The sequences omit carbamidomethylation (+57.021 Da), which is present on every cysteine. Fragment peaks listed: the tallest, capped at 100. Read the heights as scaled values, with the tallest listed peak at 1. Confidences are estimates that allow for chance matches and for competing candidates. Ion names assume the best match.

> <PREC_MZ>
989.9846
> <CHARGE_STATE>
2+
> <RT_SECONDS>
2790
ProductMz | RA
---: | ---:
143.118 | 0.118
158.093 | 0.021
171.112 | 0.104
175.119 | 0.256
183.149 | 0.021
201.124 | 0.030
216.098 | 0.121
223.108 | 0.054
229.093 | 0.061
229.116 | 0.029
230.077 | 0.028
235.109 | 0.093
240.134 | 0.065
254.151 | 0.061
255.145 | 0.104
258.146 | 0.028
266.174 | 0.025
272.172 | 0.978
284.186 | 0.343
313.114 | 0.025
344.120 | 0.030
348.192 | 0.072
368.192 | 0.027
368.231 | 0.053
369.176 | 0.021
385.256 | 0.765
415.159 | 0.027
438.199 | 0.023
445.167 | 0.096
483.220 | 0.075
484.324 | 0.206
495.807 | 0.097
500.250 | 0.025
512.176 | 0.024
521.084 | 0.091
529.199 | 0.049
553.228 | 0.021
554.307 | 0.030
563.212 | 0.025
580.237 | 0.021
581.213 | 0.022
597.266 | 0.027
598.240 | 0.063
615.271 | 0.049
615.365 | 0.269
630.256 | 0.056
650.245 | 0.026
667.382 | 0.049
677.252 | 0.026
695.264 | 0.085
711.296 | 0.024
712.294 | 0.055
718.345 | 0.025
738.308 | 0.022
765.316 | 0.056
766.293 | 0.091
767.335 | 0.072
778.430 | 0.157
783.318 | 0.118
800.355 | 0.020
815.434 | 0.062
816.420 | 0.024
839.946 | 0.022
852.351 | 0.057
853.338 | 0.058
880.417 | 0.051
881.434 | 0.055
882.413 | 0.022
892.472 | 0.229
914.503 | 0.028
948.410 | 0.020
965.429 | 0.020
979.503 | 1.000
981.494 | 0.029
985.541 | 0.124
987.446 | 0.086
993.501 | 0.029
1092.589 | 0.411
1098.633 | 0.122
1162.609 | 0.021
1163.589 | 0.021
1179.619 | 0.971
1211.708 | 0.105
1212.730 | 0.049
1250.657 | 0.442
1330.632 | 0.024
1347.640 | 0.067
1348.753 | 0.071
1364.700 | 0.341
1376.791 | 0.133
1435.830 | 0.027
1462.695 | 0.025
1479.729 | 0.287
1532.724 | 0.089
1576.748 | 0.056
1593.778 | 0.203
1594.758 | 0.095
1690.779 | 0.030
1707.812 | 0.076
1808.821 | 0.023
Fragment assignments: 175.119 y(1)+ +R; 272.172 y(2)+ +P; 385.256 y(3)+ +L; 484.324 y(4)+ +V; 615.365 y(5)+ +M; 778.430 y(6)+ +Y; 892.472 y(7)+ +N; 979.503 y(8)+ +S; 1092.589 y(9)+ +I; 1179.619 y(10)+ +S; 1250.657 y(11)+ +A; 1364.700 y(12)+ +N; 1479.729 y(13)+ +D; 1593.778 y(14)+ +N; 171.112 b(2)+ +GL; 500.250 b(5)+ +TNN; 615.271 b(6)+ +D; 800.355 b(8)+ +NA; 1707.812 b(16)+; 158.093 y(1)-NH3+; 255.145 y(2)-NH3+; 368.231 y(3)-NH3+; 1462.695 y(13)-NH3+; 1576.748 y(14)-NH3+; 254.151 b(3)-H2O+; 368.192 b(4)-H2O+; 369.176 b(4)-NH3+; 483.220 b(5)-NH3+; 597.266 b(6)-H2O+; 712.294 b(7)-NH3+; 1690.779 b(16)-NH3+; 143.118 a(2)+; 201.124 internal-SI; 216.098 internal-TN; 229.093 internal-NN; 230.077 internal-ND; 344.120 internal-NND; 415.159 internal-NDNA; 445.167 internal-TNND
Putative peptide: GLTNNDNASISNYMVLPR (confident, 99%)
Mods: none; Molecular formula: C83H135N25O29S; Precursor error: -1.6 ppm; Share of listed intensity explained: 70%; Bond coverage: 15 of 17; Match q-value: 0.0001

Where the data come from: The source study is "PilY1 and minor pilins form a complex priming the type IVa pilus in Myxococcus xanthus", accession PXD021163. Sample species: Myxococcus xanthus DK 1622. The sample: strain: DK1622 derivative. Cleavage enzyme: trypsin. Data acquired on Q Exactive.